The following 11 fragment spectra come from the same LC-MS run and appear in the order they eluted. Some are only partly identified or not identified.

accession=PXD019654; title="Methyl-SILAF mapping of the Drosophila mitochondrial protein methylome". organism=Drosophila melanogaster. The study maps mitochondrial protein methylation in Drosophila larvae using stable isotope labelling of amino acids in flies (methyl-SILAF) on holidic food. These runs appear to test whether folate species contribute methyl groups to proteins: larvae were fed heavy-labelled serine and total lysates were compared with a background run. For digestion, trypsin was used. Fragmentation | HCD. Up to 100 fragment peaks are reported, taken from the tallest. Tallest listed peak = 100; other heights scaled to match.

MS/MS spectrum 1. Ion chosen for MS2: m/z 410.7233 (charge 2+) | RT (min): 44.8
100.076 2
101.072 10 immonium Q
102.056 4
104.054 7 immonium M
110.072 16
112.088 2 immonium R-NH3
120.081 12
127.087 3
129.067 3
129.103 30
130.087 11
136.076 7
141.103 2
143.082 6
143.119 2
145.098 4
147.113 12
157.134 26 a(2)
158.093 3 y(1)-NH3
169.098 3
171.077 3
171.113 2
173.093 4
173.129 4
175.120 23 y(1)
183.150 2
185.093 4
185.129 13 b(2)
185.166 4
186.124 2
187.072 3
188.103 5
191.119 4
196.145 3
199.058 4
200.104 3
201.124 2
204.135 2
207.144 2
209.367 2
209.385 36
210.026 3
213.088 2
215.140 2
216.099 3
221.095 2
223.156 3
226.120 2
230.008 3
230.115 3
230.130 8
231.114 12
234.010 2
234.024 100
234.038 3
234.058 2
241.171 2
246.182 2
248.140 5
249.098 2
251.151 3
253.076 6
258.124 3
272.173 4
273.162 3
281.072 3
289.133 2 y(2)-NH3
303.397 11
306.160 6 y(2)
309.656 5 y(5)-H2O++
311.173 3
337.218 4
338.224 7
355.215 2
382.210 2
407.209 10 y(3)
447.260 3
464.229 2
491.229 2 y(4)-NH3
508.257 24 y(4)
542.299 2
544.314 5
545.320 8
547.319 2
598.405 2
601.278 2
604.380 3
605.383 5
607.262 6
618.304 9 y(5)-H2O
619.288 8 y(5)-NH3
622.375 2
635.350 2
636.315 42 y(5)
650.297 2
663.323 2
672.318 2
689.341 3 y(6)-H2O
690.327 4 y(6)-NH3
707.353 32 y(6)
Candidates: {"LAQTTMR": "high"}
Theoretical neutral mass: 819.4273 Da
Bond coverage: 6 of 6
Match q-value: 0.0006

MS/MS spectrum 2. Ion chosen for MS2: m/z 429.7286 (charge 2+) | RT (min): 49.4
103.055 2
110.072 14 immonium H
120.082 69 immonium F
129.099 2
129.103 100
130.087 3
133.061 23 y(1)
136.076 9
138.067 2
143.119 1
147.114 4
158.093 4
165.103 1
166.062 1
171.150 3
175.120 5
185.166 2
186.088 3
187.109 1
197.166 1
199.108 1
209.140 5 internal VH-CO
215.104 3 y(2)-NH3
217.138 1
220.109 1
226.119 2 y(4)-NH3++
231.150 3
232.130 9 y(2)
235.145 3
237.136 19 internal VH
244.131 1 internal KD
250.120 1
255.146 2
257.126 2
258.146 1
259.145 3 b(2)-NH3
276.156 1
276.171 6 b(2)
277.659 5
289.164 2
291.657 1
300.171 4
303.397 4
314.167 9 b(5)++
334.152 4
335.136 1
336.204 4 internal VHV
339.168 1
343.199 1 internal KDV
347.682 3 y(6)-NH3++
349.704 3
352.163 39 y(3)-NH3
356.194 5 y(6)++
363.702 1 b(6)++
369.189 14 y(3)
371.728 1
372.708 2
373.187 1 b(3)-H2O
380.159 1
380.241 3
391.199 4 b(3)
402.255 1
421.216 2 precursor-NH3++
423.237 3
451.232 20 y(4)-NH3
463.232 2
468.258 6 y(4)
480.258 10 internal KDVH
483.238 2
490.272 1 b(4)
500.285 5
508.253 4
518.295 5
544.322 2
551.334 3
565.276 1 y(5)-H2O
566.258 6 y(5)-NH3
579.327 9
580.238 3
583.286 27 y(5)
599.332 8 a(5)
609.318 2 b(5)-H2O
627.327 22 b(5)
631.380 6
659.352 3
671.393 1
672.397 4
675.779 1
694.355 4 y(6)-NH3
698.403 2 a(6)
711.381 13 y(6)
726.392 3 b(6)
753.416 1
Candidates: {"FKDVHVN": "high"}
Theoretical neutral mass: 857.4396 Da
Bond coverage: 6 of 6
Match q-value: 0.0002

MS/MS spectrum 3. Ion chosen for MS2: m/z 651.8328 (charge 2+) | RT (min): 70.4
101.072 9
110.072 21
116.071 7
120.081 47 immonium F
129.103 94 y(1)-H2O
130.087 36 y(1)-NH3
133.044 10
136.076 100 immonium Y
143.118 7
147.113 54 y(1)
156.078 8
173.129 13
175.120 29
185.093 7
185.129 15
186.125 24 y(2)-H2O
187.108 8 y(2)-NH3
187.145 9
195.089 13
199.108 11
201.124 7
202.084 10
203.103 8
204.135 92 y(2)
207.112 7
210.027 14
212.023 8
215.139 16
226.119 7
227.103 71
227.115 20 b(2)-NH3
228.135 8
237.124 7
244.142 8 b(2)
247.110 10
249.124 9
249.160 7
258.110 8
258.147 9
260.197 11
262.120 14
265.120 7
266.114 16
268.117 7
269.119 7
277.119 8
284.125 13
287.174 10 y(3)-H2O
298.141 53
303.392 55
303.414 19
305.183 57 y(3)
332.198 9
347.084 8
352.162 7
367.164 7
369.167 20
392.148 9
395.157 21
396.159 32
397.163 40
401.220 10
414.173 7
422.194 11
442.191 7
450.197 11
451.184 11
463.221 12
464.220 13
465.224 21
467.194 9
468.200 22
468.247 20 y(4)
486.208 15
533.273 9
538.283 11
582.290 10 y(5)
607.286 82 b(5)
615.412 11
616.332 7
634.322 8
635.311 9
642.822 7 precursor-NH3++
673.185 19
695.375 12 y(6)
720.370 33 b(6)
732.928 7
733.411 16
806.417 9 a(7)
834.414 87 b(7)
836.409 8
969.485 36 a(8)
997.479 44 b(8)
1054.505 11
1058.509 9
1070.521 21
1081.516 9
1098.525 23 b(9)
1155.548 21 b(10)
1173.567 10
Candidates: {"SRFTDINYTGK as its M+1 isotope": "high"}
Theoretical neutral mass: 1300.6412 Da
Bond coverage: 7 of 10
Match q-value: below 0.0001

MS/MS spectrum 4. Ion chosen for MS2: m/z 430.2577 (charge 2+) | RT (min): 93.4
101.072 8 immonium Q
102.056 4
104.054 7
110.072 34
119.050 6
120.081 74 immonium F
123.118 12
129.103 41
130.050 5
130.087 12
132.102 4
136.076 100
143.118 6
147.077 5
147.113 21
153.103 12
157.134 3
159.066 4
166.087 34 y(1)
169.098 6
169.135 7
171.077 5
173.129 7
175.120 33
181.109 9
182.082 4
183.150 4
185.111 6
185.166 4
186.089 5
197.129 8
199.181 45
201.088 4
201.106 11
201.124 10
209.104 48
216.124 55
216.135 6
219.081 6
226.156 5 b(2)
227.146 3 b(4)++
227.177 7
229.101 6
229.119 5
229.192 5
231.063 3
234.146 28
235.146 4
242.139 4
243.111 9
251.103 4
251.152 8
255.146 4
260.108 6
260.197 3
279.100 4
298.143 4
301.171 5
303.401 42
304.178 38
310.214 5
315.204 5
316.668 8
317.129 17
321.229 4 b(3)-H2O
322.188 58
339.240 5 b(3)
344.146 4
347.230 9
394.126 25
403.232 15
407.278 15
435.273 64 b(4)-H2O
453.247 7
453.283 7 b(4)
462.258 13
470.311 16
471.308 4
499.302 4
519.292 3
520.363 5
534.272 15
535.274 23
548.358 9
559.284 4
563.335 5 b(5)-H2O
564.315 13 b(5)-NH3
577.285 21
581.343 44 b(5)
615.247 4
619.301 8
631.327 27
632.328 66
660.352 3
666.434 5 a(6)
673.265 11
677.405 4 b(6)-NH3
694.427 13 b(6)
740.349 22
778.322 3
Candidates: {"KPLNQIF": "fairly high"}
Theoretical neutral mass: 858.4963 Da
Bond coverage: 5 of 6
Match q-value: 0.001

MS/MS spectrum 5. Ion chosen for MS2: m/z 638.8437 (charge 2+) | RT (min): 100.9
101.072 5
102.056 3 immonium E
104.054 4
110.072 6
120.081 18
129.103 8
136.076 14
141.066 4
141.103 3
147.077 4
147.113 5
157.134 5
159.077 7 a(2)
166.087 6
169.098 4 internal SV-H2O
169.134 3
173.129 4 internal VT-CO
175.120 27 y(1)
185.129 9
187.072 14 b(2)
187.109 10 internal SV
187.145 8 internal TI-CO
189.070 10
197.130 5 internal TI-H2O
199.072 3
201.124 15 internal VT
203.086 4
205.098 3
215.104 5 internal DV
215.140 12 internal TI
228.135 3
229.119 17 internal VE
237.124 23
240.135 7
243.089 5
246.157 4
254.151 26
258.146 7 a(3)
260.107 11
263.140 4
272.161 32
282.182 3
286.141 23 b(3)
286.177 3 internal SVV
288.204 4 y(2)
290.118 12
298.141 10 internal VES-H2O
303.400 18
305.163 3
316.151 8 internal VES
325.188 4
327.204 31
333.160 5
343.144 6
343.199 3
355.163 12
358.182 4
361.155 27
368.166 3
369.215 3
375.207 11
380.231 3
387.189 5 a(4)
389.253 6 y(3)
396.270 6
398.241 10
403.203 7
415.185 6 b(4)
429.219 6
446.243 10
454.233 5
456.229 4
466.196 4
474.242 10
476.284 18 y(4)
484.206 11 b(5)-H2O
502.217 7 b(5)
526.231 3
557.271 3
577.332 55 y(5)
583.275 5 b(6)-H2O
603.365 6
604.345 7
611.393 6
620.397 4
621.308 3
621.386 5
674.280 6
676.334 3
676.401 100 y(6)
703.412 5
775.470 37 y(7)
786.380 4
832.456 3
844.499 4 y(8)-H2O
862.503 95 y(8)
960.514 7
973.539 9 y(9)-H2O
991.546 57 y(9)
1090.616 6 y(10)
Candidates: {"ADVESVVTSTIR": "high"}
Theoretical neutral mass: 1275.6670 Da
Bond coverage: 10 of 11
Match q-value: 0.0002

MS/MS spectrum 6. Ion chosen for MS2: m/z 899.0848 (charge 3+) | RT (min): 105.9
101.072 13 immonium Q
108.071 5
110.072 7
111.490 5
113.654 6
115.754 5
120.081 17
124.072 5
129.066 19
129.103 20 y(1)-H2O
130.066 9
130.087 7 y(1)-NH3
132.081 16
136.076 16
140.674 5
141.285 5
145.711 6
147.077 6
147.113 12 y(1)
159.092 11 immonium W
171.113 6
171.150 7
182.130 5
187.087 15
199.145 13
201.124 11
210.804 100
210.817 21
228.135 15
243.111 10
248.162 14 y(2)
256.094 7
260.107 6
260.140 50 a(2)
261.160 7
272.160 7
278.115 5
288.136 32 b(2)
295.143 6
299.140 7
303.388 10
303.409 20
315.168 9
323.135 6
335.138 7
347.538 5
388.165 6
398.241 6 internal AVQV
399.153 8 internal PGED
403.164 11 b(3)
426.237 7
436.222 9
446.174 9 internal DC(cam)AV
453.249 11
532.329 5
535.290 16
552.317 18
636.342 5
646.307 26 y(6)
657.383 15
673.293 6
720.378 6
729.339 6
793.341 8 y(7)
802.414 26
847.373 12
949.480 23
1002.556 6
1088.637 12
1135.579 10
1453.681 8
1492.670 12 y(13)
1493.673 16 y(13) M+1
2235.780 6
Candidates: {"TWDC(cam)AVQVQIPDKEMVM(ox)PGEDTK as its M+2 isotope": "fairly high"}
Theoretical neutral mass: 2692.2183 Da
Bond coverage: 7 of 22
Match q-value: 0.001

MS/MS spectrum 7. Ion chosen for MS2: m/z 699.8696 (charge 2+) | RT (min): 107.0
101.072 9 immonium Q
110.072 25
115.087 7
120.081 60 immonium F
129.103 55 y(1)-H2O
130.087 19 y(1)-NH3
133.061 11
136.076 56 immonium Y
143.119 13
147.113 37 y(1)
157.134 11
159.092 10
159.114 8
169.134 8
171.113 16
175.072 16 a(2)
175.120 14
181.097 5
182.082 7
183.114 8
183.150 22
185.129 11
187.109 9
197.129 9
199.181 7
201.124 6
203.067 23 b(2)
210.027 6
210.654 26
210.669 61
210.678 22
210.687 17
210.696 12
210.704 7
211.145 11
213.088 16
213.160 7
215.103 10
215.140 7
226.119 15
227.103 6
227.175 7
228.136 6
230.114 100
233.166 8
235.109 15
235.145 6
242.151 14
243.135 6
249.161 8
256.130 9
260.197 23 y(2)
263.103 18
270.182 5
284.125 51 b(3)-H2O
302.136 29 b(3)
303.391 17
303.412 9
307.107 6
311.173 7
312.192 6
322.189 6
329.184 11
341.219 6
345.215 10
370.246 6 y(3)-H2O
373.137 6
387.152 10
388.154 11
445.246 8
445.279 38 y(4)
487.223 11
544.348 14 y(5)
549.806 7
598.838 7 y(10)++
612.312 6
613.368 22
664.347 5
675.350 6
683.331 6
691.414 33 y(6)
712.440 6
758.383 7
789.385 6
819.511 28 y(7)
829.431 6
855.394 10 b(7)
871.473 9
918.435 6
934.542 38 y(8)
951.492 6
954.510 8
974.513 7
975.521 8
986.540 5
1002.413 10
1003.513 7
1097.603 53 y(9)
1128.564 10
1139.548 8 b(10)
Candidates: {"DSVYDKFVGQLK": "high"}
Theoretical neutral mass: 1397.7191 Da
Bond coverage: 9 of 11
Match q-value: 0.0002

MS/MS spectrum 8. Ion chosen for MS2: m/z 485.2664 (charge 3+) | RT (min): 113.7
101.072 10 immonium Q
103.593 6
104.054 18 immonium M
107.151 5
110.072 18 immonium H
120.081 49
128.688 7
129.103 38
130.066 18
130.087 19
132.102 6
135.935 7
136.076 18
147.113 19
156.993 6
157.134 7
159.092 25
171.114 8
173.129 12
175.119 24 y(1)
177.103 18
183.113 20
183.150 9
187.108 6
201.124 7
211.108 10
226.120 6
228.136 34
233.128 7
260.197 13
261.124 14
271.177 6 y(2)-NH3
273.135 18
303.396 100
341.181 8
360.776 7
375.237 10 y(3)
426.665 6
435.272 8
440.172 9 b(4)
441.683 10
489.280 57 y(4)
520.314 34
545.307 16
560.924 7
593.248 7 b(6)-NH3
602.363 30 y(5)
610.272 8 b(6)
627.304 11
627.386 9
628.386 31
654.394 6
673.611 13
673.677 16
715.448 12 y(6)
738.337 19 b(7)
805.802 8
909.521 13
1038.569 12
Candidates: {"MGHNLGQLLNSIR as its M+1 isotope": "high"}
Theoretical neutral mass: 1451.7667 Da
Bond coverage: 7 of 12
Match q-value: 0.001

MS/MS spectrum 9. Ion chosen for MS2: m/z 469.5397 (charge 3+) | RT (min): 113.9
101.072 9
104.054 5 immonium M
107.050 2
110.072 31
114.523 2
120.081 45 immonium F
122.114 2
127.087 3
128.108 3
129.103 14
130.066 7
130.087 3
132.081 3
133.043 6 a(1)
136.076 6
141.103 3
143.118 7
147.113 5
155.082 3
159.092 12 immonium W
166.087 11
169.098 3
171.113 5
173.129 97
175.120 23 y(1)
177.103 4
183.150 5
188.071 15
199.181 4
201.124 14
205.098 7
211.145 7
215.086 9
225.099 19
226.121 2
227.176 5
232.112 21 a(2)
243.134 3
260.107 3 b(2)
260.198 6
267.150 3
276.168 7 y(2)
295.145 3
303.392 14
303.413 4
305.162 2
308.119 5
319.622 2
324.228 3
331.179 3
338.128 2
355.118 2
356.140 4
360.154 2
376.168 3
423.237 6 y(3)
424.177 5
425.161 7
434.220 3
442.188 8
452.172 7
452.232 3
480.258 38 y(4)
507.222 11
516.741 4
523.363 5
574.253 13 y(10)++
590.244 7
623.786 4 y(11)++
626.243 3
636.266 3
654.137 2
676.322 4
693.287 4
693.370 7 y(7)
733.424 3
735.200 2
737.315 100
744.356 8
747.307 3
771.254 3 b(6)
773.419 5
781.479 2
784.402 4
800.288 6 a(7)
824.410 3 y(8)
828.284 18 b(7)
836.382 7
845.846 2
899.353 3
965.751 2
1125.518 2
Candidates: {"C(cam)VDWMGGVGFTR, carrying a sodium ion in place of a proton (+21.982 Da) at an undetermined site": "fairly high"}

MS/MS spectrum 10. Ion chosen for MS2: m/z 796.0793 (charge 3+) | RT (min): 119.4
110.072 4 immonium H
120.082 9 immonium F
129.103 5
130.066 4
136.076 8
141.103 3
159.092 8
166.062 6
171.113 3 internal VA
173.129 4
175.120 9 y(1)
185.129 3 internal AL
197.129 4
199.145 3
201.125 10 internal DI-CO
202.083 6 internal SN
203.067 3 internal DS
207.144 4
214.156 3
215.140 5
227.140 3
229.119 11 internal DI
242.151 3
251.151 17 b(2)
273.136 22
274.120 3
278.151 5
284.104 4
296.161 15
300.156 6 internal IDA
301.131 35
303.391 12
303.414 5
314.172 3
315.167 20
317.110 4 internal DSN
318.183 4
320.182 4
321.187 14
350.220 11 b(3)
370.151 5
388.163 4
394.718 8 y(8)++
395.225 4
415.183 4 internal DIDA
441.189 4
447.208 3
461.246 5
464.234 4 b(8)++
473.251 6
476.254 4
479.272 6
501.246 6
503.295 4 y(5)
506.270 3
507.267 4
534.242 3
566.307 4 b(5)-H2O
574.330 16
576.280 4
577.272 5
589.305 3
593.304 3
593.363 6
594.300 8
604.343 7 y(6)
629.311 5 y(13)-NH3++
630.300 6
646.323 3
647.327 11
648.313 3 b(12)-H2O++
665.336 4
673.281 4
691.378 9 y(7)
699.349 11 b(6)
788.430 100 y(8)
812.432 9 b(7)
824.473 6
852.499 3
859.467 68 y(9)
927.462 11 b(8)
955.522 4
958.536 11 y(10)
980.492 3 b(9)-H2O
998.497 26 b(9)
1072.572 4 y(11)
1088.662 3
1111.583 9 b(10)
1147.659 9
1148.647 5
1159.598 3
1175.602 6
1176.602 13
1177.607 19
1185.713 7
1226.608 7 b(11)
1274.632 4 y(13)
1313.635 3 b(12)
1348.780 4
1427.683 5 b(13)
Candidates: {"IHVSFDIDALDSNVAPSTGTAVR as its M+1 isotope": "high"}
Theoretical neutral mass: 2384.1972 Da
Bond coverage: 16 of 22
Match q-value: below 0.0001

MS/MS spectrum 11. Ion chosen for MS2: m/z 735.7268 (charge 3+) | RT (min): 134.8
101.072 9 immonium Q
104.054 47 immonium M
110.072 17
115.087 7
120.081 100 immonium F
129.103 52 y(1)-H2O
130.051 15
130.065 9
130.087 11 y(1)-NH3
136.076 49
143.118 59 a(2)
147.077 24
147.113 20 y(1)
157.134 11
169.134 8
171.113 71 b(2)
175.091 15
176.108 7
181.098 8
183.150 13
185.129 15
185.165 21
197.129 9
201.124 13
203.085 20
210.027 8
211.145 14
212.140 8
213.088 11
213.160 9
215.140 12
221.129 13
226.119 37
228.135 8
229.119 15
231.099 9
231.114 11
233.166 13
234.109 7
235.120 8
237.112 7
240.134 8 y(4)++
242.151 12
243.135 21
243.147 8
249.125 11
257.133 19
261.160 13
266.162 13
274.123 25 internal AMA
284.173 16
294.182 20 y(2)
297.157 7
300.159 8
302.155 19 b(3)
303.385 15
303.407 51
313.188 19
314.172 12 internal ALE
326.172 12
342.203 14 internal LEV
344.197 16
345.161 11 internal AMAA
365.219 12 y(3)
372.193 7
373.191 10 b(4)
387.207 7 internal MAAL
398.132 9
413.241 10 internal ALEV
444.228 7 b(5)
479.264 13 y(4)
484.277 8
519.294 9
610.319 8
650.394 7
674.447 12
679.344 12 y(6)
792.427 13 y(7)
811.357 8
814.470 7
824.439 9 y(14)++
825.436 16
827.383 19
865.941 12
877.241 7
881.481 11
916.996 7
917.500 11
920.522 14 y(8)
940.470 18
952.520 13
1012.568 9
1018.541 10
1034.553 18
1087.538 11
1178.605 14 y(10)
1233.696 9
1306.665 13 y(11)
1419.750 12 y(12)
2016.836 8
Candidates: {"VAMAALEVLQEEKLAENAFK as its M+1 isotope": "medium"}